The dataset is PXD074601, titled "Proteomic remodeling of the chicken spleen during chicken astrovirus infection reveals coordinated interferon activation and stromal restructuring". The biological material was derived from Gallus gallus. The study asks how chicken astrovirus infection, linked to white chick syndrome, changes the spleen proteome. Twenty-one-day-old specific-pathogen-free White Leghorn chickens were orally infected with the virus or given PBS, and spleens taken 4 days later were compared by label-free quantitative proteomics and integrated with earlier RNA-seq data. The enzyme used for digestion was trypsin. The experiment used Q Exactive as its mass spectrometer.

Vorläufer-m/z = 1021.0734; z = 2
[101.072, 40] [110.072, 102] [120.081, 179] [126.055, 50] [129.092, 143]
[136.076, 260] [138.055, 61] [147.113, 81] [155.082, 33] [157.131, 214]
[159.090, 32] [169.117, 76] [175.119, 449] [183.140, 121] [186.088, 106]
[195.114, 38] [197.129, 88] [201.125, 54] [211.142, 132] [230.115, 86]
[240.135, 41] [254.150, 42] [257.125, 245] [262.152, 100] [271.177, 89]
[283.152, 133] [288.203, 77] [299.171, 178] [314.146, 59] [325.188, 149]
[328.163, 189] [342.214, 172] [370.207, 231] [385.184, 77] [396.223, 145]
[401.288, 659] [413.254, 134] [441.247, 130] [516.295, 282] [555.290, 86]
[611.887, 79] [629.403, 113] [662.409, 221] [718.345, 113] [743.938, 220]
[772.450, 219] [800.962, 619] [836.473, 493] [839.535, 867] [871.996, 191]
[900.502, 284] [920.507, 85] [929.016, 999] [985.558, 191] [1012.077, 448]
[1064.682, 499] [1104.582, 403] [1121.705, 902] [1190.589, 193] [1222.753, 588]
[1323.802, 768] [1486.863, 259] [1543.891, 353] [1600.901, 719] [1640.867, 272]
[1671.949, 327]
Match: ALGGAAGGYTTGPKPLIDLLR, probability 99%
Modified residues: none
Monoisotopic mass: 2040.1368 Da
Intensity explained: 81%
Bond coverage: 17 of 20
Measured neutral mass: 2040.132 Da
Annotated peaks:
ion	m/z
y19++	929.016
y10	1121.705
y7	839.535
y12	1323.802
y15	1600.901
y3	401.288
y15++	800.962
y11	1222.753
y9	1064.682
y16++	836.473
y1	175.119
parent-H2O++	1012.077
y14	1543.891
y16	1671.949
y18++	900.502
b18	1640.867
immonium Y	136.076
y13	1486.863
internal-GGAA	257.125
b5	370.207
y12++	662.409
y13++	743.938
y14++	772.450
a2	157.131
y20++	985.558
y17++	871.996
b4	299.171
a5	342.214
a6	413.254
internal-PL	211.142
b6	441.247
b9	718.345
y5	629.403
internal-GGA	186.088
y2-NH3	271.177
b8	555.290
y19-NH3++	920.507
y11++	611.887
y2	288.203
internal-GP	155.082